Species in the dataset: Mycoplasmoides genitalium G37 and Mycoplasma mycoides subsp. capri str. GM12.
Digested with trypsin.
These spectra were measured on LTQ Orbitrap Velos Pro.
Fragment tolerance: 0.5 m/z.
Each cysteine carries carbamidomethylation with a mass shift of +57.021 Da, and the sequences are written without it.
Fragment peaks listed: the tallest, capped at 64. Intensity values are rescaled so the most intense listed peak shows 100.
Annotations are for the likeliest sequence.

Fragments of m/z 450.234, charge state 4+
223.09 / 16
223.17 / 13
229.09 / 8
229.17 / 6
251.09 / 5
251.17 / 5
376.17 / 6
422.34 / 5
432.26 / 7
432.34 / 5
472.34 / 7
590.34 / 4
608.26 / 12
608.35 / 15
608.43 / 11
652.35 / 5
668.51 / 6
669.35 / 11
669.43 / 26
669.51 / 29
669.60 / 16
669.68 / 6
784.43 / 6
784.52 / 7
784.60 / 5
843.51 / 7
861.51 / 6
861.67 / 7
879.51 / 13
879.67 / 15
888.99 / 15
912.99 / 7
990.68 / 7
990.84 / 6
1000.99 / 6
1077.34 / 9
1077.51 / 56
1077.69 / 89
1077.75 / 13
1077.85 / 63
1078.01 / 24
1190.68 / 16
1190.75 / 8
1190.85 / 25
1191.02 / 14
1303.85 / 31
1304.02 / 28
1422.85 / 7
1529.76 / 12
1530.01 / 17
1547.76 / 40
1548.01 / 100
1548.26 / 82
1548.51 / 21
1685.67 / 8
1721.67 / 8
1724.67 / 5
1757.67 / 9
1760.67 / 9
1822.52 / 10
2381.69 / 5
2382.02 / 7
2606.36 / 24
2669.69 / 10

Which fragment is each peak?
[(223.09, "a2"), (251.09, "b2"), (422.34, "y7-H2O++"), (608.35, "b5"), (652.35, "y11++"), (861.67, "y7"), (990.68, "y8"), (1077.69, "y9"), (1190.85, "y10"), (1303.85, "y11"), (1422.85, "b12"), (1530.01, "y13-H2O"), (1548.01, "y13")]

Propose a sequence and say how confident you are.
SYDELISEIKEDTKK 99%

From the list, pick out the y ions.
y7, y8, y9, y10, y11 and y13.

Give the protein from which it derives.
Exodeoxyribonuclease VII small subunit (TS59_0106, A0AAE2JTT8, Mycoplasma mycoides), residues 7 to 21.